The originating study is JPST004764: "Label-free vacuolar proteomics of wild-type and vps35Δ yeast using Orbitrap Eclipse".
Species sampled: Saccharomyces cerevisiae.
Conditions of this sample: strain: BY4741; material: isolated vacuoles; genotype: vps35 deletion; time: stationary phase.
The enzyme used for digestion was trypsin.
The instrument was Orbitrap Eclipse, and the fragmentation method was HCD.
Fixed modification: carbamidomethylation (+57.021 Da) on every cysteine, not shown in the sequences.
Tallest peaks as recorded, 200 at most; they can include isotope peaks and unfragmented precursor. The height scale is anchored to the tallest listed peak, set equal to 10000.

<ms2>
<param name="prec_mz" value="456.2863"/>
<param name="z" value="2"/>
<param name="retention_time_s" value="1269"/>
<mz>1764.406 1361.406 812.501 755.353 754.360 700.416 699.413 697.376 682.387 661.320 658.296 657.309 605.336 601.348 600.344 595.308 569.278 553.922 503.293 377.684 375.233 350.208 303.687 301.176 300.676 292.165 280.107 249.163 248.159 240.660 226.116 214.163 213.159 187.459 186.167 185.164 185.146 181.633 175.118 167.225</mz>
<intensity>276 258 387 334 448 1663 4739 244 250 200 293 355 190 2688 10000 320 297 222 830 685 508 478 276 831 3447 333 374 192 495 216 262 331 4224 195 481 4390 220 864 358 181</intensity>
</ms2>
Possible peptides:
1. VIVPQTVR [99%]
Molecular formula: C41H74N12O11
Bond coverage: 6 of 7
From protein: Nuclear protein STH1/NPS1 (STH1, P32597)
Residues: 295-302
Taxon: Saccharomyces cerevisiae
What each peak is: y(1) (175.118) | y(3) (375.233) | y(4) (503.293) | y(5) (600.344) | y(5)++ (300.676) | y(6) (699.413) | y(6)++ (350.208) | y(7) (812.501) | b(2) (213.159) | y(5)-NH3++ (292.165) | y(6)-NH3 (682.387) | a(2) (185.164) | internal-PQ (226.116) | a(2) iso1 (186.167) | b(2) iso1 (214.163) | y(5)++ iso1 (301.176) | y(5) iso1 (601.348) | y(6) iso1 (700.416)